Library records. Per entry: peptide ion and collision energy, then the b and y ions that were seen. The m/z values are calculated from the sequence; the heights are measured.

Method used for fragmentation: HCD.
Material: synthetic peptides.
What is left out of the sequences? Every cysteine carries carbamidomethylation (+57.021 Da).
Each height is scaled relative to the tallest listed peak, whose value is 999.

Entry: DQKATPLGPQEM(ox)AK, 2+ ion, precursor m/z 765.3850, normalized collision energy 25
147.113: 17 y1+
218.150: 26 y2+
244.093: 142 b2+
365.185: 38 y3+
372.188: 102 b3+
443.225: 299 b4+
493.752: 6 y9++
494.228: 24 y4+
544.273: 507 b5+
544.276: 507 y10++
641.325: 3 b6+
643.842: 371 y12++
692.332: 20 b13++
707.872: 509 y13++
719.339: 82 y6+
754.409: 84 b7+
776.361: 210 y7+
811.431: 35 b8+
889.445: 31 y8+
986.498: 999 y9+
1036.542: 15 b10+
1087.545: 376 y10+
1158.582: 332 y11+
1165.585: 21 b11+
1286.677: 48 y12+
1312.620: 15 b12+
1383.657: 21 b13+

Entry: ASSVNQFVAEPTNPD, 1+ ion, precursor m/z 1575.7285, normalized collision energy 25
543.241: 718 y5+
672.284: 274 y6+
734.347: 168 b7+
833.415: 399 b8+
842.389: 143 y8+
904.452: 258 b9+
1033.495: 999 b10+
1231.595: 194 b12+
1345.638: 367 b13+

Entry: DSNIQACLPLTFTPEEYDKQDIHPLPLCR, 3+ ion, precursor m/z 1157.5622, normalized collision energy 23
175.119: 25 y1+
203.066: 20 b2+
317.109: 438 b3+
335.150: 18 y2+
430.193: 389 b4+
446.745: 24 y7++
503.287: 37 y8++
545.286: 147 y4+
558.252: 119 b5+
629.289: 227 b6+
658.370: 17 y5+
688.877: 29 y11++
746.390: 11 y12++
755.423: 287 y6+
789.320: 131 b7+
827.922: 20 y13++
892.482: 107 y7+
902.404: 190 b8+
1005.566: 72 y8+
1056.015: 123 y17++
1112.541: 10 b10+
1129.549: 114 y18++
1180.073: 139 y19++
1213.588: 15 b11+
1236.615: 39 y20++
1248.652: 25 y10+
1285.141: 999 y21++
1341.683: 160 y22++
1358.632: 21 b23++
1376.747: 88 y11+
1421.699: 174 y23++
1457.217: 199 y24++
1461.704: 18 b13+
1463.700: 27 b25++
1491.774: 14 y12+
1512.226: 23 b26++
1521.247: 105 y25++
1654.837: 11 y13+
1816.842: 11 b16+

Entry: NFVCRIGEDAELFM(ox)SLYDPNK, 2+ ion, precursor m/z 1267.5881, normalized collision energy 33
147.113: 26 y1+
261.156: 158 y2+
262.119: 22 b2+
358.208: 999 y3+
361.187: 21 b3+
473.235: 130 y4+
636.299: 96 y5+
646.290: 22 b11++
677.319: 30 b5+
702.832: 24 b12++
749.383: 20 y6+
836.415: 69 y7+
976.467: 23 b8+
1091.494: 132 b9+
1291.574: 69 b11+
1404.658: 33 b12+